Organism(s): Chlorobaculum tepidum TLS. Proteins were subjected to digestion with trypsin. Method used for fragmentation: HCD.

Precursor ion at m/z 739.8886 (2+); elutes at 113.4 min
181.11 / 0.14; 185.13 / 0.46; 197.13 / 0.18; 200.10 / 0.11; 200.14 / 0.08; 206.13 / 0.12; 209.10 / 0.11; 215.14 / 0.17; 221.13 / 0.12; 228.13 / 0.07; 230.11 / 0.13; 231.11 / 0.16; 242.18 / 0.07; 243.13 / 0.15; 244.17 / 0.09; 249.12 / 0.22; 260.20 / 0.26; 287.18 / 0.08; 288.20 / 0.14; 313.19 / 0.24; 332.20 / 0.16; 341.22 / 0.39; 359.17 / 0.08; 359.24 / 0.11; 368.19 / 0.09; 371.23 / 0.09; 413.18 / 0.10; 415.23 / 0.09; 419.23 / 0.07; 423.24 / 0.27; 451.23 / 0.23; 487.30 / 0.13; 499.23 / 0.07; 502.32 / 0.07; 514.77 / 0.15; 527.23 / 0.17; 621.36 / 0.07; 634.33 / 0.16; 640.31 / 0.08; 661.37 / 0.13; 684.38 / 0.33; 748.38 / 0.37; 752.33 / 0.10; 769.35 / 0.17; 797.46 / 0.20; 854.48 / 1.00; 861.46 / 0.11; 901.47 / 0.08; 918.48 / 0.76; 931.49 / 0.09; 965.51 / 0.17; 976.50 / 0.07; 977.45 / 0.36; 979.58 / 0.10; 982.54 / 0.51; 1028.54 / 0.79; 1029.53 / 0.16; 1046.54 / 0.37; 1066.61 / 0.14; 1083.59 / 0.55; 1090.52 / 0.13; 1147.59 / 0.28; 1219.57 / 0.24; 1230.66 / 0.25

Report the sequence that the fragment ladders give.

In neutral form, the 2+ precursor at m/z 739.8886 has a mass of 1477.763 Da.

Reading the y ions from the C-terminus, with water plus a proton (19.018) as the start:
y2 288.20: +269.18 = a mass that would fit L/I + R
y3 359.24: +71.04 = A
y4 487.30: +128.06 = Q
y5 634.33: +147.03 = M(+15.99)
y6 748.38: +114.05 = N
y7 861.46: +113.08 = L/I
y8 918.48: +57.02 = G
y9 1046.54: +128.06 = Q
y10 1147.59: +101.05 = T
Gap from the last y ion to MH+: 331.18 = an unassigned stretch

b-ion series, N-terminus onward, starting at 1.007 (a proton):
b2 185.13: +184.12 = a mass that would fit A + L/I
b3 332.20: +147.07 = F

The steps fix (184.12 Da)FTQGLNM(ox)QA(269.18 Da), where a mass stands for residues that they leave open. I and L are not distinguished.

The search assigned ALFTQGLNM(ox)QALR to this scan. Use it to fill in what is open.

Gap 184.12 -> AL (184.121)
Gap 269.18 -> LR (269.185)
The peptide's calculated mass is 1477.771 Da.

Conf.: 90%
Labelled peaks: b2 185.13, y2 288.20, b3 332.20, y3 359.24, b4-18 415.23, y8-17^2 451.23, y4 487.30, y5 634.33, y6-64 684.38, y6 748.38, y7-64 797.46, y8-64 854.48, y7 861.46, y8 918.48, y9-64 982.54, y9 1046.54, y10-64 1083.59, y10 1147.59, y11-64 1230.66
Probably mixed in: IAQVSPLIESVPPK/2 at m/z 739.43, with y2 244.17, b3 313.19, y3 341.22, y9 979.58, y10 1066.61